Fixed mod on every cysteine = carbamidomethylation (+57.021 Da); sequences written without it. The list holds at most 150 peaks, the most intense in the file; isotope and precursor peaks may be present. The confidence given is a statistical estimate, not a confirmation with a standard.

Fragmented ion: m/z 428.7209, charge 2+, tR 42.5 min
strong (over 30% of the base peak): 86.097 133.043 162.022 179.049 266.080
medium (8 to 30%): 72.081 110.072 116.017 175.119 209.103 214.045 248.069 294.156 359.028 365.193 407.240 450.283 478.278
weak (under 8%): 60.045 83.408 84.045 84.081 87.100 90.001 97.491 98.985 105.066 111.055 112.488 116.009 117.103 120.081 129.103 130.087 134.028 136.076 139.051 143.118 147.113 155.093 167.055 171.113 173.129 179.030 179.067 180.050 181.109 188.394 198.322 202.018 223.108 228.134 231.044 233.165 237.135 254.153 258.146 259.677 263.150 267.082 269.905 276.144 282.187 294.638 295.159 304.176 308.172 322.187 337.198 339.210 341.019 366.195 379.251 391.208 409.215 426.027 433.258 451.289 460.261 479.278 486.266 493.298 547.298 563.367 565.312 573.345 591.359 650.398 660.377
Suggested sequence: LGVHALSC
Reliability: highly likely, 95%
PTMs: only the fixed ones
Elemental formula: C36H61N11O11S
Monoisotopic mass: 855.4273 Da
Error: -0.0 ppm
Bonds covered: 5 of 7
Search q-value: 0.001
Protein: L-lactate dehydrogenase A chain (Ldha, P06151)
Taxon: Mus musculus
Specificity: one end was not made by the enzyme
Residues whose order the peaks leave open: L1-G2, V3-H4
Peak annotations: y1 179.049, L/I immonium 86.097, y2 266.080, C(cam) immonium 133.043, b5 478.278, H immonium 110.072, internal GVHA 365.193, V immonium 72.081, internal HA 209.103, a5 450.283, internal GVH 294.156, b4 407.240, y2-H2O 248.069, b2 171.113, internal VHA 308.172, b6 591.359, b5 isotope 479.278, internal VH 237.135, a2 143.118, S immonium 60.045, internal HAL 322.187, a6 563.367, L/I immonium isotope 87.100, b7-H2O 660.377, internal GVHA isotope 366.195, b6-H2O 573.345, internal HA-CO 181.109, internal GVH isotope 295.159, y1 isotope 180.050, a5 isotope 451.289, y2 isotope 267.082

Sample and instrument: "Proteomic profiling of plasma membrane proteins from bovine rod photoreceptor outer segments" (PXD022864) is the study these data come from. The study's record names Bos taurus and Mus musculus. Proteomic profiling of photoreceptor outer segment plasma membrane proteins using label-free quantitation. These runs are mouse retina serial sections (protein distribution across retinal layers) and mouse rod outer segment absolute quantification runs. Sample details: material: retina serial section; section number: 5. Cleavage enzyme: trypsin. The instrument in this experiment was Q Exactive HF; ions were fragmented by HCD.